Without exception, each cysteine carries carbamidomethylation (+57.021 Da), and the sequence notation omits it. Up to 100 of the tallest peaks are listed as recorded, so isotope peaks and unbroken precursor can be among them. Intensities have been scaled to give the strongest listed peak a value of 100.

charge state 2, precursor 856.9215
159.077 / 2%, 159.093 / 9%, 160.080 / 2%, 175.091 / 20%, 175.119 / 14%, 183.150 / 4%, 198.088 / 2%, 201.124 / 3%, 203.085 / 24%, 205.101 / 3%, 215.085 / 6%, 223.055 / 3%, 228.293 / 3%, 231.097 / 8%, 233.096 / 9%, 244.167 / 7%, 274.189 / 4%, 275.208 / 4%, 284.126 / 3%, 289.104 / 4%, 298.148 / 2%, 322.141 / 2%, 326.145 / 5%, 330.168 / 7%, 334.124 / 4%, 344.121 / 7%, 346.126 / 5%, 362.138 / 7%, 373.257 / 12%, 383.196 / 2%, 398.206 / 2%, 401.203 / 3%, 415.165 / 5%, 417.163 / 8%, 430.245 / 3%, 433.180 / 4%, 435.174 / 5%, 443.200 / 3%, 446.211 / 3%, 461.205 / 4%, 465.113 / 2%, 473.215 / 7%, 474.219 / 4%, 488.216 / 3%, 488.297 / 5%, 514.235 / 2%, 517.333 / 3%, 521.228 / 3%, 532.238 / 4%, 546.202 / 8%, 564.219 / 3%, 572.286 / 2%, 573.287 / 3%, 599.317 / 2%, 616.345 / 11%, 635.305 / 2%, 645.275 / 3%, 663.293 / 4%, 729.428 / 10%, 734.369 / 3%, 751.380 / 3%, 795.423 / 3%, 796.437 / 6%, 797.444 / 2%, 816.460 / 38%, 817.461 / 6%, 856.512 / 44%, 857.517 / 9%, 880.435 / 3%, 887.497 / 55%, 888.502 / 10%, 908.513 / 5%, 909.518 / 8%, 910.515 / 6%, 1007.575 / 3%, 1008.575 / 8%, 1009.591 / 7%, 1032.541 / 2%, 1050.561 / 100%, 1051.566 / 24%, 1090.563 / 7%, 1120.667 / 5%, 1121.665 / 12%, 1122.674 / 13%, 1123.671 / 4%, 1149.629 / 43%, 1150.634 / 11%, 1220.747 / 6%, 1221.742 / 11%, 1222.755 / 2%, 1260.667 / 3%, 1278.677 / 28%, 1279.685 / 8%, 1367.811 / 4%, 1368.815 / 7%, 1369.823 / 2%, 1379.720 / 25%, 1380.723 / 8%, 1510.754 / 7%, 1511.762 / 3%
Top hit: AMMTEVYASIQDVVR
Confidence: very high, 99%
Theoretical neutral mass: 1711.8273 Da; Bond coverage: 12 of 14; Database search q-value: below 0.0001; Protein's organism: Bombyx mori; Neutral mass: 1711.828 Da; Residues the ladder does not order: A1-M2, Q11-D12
Peak annotations:
1050.561: y(9)
887.497: y(8)
1149.629: y(10)
816.460: y(7)
1278.677: y(11)
1379.720: y(12)
1051.566: y(9) M+1
203.085: b(2)
175.091: a(2)
175.119: y(1)
373.257: y(3)
1150.634: y(10) M+1
616.345: y(5)
888.502: y(8) M+1
729.428: y(6)
233.096: internal MT
417.163: b(4)-18
231.097: internal TE
1380.723: y(12) M+1
1279.685: y(11) M+1
546.202: b(5)-18
1510.754: y(13)
362.138: internal MTE
330.168: internal TEV
215.085: internal MT-18
817.461: y(7) M+1
435.174: b(4)
334.124: b(3)
461.205: internal MTEV
663.293: b(6)
274.189: y(2)
205.101: internal MT-28
564.219: b(5)
1511.762: y(13) M+1
1260.667: y(11)-18
645.275: b(6)-18
201.124: internal SI
599.317: y(5)-17
1032.541: y(9)-18
322.141: internal YAS
Likely co-fragmented peptide: GTGGAFVLVLYDEIKK (2+, m/z 855.48): b(2) 159.077, y(2) 275.208, y(4) 517.333, y(6) 795.423, y(7) 908.513, y(8) 1007.575, y(9) 1120.667

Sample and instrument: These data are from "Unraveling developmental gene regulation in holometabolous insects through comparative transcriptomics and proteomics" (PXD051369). Sample origin: Bombyx mori. Proteolysis was carried out with trypsin. MS instrument: Orbitrap Exploris 480 | fragmentation: HCD.